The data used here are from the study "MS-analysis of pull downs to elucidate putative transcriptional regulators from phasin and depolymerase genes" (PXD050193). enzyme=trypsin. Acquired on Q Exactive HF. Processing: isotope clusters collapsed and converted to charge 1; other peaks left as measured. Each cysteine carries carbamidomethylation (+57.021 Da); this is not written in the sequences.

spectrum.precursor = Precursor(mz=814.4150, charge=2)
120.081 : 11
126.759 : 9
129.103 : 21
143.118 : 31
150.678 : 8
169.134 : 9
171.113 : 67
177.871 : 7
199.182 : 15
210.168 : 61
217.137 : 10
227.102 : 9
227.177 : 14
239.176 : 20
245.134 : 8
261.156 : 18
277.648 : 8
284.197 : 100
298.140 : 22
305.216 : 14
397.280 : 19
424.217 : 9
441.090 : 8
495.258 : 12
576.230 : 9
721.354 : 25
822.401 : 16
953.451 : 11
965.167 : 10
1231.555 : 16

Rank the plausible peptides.
1. AVIIMFMTPEAYNK (99%)

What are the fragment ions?
261.156 is y2 +NK | 424.217 is y3 +Y | 495.258 is y4 +A | 721.354 is y6 +PE | 822.401 is y7 +T | 953.451 is y8 +M | 1231.555 is y10 +MF | 171.113 is b2 +AV | 284.197 is b3 +I | 397.280 is b4 +I | 129.103 is y1-H2O | 143.118 is a2 | 199.182 is int II-CO | 217.137 is int IM-CO | 227.102 is int PE | 227.177 is int II | 245.134 is int IM | 298.140 is int PEA | 120.081 is immonium F

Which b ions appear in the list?
b2, b3 and b4.